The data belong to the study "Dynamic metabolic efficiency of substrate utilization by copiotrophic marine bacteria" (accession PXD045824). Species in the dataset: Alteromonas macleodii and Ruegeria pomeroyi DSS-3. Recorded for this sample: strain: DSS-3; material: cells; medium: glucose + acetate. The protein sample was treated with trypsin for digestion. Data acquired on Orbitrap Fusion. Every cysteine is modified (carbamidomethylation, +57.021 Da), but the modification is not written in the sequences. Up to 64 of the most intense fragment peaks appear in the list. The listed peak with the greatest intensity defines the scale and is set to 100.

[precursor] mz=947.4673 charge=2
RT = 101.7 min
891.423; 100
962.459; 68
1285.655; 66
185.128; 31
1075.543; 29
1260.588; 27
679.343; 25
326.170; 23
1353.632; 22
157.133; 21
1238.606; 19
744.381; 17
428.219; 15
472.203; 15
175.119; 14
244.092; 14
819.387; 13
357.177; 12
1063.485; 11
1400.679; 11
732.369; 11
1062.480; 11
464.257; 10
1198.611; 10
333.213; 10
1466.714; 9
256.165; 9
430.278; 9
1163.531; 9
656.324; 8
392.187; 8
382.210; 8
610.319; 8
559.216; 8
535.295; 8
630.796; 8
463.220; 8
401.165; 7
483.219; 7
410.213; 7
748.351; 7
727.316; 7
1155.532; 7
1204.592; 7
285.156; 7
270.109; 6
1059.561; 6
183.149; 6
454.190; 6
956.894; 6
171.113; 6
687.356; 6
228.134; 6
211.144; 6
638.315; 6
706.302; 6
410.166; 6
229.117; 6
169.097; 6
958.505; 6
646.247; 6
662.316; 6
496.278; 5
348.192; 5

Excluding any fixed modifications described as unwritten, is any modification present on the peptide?
No, none.

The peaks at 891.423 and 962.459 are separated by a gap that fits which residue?
Gap: 71.036 | Match: alanine (A) | Residue mass: 71.037

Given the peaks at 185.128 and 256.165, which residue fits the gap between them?
Observed difference: 71.037. Matching residue: alanine (A). Residue mass: 71.037.

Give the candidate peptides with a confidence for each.
ALAGDLDYLAPDGSAMSVK (0.99)

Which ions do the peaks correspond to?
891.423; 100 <y9>
962.459; 68 <y10>
1285.655; 66 <unknown>
185.128; 31 <b2>
1075.543; 29 <y11>
1260.588; 27 <unknown>
679.343; 25 <y7>
326.170; 23 <unknown>
1353.632; 22 <y13>
157.133; 21 <a2>
1238.606; 19 <y12>
744.381; 17 <unknown>
428.219; 15 <unknown>
472.203; 15 <unknown>
175.119; 14 <unknown>
244.092; 14 <int(AGD)>
819.387; 13 <b8>
357.177; 12 <int(LAGD)>
1063.485; 11 <unknown>
1400.679; 11 <unknown>
732.369; 11 <unknown>
1062.480; 11 <unknown>
464.257; 10 <y4>
1198.611; 10 <unknown>
333.213; 10 <y3>
1466.714; 9 <y14>
256.165; 9 <b3>
430.278; 9 <unknown>
1163.531; 9 <unknown>
656.324; 8 <b7>
392.187; 8 <unknown>
382.210; 8 <unknown>
610.319; 8 <unknown>
559.216; 8 <int(PDGSAM)>
535.295; 8 <y5>
630.796; 8 <unknown>
463.220; 8 <int(DYLA)>
401.165; 7 <int(GDLD)>
483.219; 7 <unknown>
410.213; 7 <unknown>
748.351; 7 <unknown>
727.316; 7 <unknown>
1155.532; 7 <unknown>
1204.592; 7 <unknown>
285.156; 7 <unknown>
270.109; 6 <int(PDG)>
1059.561; 6 <unknown>
183.149; 6 <unknown>
454.190; 6 <unknown>
956.894; 6 <unknown>
171.113; 6 <unknown>
687.356; 6 <unknown>
228.134; 6 <unknown>
211.144; 6 <unknown>
638.315; 6 <b7-H2O>
706.302; 6 <unknown>
410.166; 6 <unknown>
229.117; 6 <int(DL)>
169.097; 6 <int(AP)>
958.505; 6 <unknown>
646.247; 6 <unknown>
662.316; 6 <y7-NH3>
496.278; 5 <unknown>
348.192; 5 <int(YLA)>
Further peaks fit a co-eluting peptide: GNGPTSDLPHGAAYELPTGGTDWIEER, 3+, precursor 947.44. Ions: 175.119: y1 | 732.369: y5 | 1062.480: y9 | 1163.531: y10 | 1260.588: y11